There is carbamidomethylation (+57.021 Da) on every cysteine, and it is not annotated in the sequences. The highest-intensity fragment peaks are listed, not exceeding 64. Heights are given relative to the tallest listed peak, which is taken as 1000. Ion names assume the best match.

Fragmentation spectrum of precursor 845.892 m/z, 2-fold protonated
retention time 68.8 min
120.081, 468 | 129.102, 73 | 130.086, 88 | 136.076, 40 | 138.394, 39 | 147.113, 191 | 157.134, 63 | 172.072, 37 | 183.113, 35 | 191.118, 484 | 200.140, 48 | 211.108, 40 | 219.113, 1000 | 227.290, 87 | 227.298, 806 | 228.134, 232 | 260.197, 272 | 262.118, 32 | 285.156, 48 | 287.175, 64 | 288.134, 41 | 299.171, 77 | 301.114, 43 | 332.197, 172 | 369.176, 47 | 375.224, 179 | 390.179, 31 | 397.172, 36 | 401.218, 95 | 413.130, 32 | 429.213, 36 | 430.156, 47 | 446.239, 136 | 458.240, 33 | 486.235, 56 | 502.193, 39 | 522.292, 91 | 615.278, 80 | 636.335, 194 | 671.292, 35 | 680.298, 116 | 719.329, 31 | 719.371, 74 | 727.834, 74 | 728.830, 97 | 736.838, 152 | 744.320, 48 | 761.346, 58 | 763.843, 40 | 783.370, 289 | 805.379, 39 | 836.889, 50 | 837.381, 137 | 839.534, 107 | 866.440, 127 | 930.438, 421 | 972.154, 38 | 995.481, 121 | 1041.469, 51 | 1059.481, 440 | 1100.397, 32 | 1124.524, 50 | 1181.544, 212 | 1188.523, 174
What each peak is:
147.113 → y1
260.197 → y2
375.224 → y3
522.292 → y4
636.335 → y5
783.370 → y6
930.438 → y7
1059.481 → y8
1188.523 → y9
680.298 → y11++
736.838 → y12++
219.113 → b2
332.197 → b3
446.239 → b4
761.346 → b7
129.102 → y1-H2O
130.086 → y1-NH3
719.371 → y6-CH4SO
866.440 → y7-CH4SO
995.481 → y8-CH4SO
1041.469 → y8-H2O
1124.524 → y9-CH4SO
1181.544 → y10-CH4SO
671.292 → y11-H2O++
727.834 → y12-H2O++
763.843 → y13-NH3++
429.213 → b4-NH3
486.235 → b5-NH3
615.278 → b6-NH3
744.320 → b7-NH3
191.118 → a2
836.889 → precursor-H2O++
837.381 → precursor-NH3++
172.072 → int(NG)
200.140 → int(LN-CO)
228.134 → int(LN)
262.118 → int(NF)
285.156 → int(LNG)
299.171 → int(ALN)
301.114 → int(NGE)
430.156 → int(NGEE)
120.081 → imm(F)
ID: FALNGEEFM(+15.99)NFDLK (prob. 99%)
PTMs: oxidation on M9; Chemical formula: C77H111N17O24S; Monoisotopic mass: 1689.7709 Da; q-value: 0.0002; Protein: IgG receptor FcRn large subunit p51 (FCGRT, P55899); Protein's organism: Homo sapiens; Precursor neutral mass: 1689.769 Da; Order taken from the database: F1-A2

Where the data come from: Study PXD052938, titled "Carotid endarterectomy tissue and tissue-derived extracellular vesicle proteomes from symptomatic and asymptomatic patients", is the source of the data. Species: Homo sapiens. Digestion enzyme: trypsin. The spectra come from Orbitrap Exploris 480, and fragmentation was by HCD.